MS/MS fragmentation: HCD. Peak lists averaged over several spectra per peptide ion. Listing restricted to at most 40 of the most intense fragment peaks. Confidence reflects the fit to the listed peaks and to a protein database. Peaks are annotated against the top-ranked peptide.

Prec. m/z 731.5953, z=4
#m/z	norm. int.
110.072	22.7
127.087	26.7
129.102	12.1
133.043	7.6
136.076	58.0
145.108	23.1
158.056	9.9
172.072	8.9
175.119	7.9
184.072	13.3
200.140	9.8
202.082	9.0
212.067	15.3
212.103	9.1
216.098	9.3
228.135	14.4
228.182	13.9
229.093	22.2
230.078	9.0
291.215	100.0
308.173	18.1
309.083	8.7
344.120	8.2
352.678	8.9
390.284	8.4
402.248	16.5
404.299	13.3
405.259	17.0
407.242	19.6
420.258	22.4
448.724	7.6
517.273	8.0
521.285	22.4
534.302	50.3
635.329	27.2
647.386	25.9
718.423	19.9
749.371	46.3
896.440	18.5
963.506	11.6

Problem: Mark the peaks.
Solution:
291.22 → y1
420.26 → y2
534.30 → y3
647.39 → y4
718.42 → y5
963.51 → y7
308.17 → b1
407.24 → b2
521.29 → b3
635.33 → b4
749.37 → b5
896.44 → b6
402.25 → y2-H2O
517.27 → y3-NH3
200.14 → int. IN-CO
202.08 → int. ND-CO
228.14 → int. IN
229.09 → int. NN
230.08 → int. ND
344.12 → int. NND
133.04 → C(cam) immonium
136.08 → Y immonium
145.11 → tag ion

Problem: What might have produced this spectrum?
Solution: [iTRAQ4plex]-YVNNNFLDGYNNDC[Carbamidomethyl]INMAINEK[iTRAQ4plex] - almost certain, 99%

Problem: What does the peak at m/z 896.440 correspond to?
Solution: m/z 896.440 is labelled b6, which refers to the first 6 residues (YVNNNF), charge 1+.

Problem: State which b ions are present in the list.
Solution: b1, b2, b3, b4, b5 and b6.